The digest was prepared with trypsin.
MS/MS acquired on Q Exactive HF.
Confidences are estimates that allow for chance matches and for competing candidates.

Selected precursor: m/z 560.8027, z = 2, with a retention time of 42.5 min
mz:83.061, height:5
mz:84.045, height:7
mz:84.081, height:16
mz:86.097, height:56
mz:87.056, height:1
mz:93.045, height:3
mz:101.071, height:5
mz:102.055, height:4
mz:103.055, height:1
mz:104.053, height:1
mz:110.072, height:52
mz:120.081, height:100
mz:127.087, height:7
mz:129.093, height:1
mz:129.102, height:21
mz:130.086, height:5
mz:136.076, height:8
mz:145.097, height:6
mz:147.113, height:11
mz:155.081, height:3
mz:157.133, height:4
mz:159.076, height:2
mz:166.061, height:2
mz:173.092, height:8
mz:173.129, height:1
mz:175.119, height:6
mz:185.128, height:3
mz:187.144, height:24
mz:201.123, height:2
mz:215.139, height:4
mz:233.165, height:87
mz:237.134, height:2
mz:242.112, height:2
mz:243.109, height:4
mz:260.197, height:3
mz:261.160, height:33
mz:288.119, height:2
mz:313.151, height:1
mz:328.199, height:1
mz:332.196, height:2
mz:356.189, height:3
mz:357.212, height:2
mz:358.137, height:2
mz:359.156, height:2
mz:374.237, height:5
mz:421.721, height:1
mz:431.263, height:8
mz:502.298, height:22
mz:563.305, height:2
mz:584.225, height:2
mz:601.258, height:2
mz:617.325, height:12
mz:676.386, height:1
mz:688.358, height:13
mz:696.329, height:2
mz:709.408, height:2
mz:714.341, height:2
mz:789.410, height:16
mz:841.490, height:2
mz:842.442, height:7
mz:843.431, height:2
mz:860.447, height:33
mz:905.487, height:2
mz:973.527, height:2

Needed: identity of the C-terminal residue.
K (lysine).

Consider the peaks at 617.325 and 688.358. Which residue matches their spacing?
Gap: 71.033 | Match: alanine (A) | Residue mass: 71.037

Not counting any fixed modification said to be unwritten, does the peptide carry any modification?
No, there is none to report.

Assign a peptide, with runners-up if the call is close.
* FLATADAGNIK | secure, 99%

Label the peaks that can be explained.
y1 +K: 147.113
y2 +I: 260.197
y3 +N: 374.237
y4 +G: 431.263
y5 +A: 502.298
y6 +D: 617.325
y7 +A: 688.358
y8 +T: 789.410
y9 +A: 860.447
y10 +L: 973.527
b2 +FL: 261.160
b3 +A: 332.196
y1-H2O: 129.102
y1-NH3: 130.086
y3-NH3: 357.212
y9-H2O: 842.442
y9-H2O^2: 421.721
a2: 233.165
internal AT-CO: 145.097
internal AT-H2O: 155.081
internal LA-CO: 157.133
internal AT: 173.092
internal LA: 185.128
internal AGN: 243.109
internal TAD: 288.119
internal DAGN: 358.137
internal ATAD: 359.156
immonium K-NH3: 84.081
immonium L/I: 86.097
immonium N: 87.056
immonium F: 120.081